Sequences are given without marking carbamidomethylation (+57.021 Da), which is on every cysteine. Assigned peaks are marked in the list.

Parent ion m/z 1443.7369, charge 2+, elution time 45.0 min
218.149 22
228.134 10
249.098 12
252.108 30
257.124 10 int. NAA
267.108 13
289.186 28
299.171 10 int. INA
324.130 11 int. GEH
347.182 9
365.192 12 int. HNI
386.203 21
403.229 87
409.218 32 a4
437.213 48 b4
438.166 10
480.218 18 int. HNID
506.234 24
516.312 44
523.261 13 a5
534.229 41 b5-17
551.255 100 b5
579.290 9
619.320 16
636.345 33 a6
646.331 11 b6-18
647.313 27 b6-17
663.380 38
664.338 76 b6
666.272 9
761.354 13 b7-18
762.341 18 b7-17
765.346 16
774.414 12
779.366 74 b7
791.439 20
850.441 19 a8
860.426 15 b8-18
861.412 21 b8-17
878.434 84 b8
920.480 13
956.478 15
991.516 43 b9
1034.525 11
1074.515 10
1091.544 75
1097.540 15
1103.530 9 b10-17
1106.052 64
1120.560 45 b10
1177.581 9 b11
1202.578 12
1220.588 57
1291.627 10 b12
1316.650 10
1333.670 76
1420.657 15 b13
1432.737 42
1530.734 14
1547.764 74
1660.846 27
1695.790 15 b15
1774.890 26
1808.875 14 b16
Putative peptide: LGEHNIDVLEGNEQFINAAKIITHPN
Chance of being right: 90%
Molecular formula: C127H200N36O41
Theoretical neutral mass: 2885.4672 Da
Intensity explained: 47%
Bonds covered: 12 of 25
Neutral mass: 2885.459 Da
Order not fixed by the main ion series: L1-H4, Q14-F15, N17-N26

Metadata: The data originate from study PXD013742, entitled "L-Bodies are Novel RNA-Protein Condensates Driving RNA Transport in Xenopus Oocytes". The sample is from Xenopus laevis. Sample details: material: oocyte lysate, cross-linked, size-exclusion void-volume fractions; time: stage II oocyte. Protease for the digest: trypsin. The data come from Q Exactive.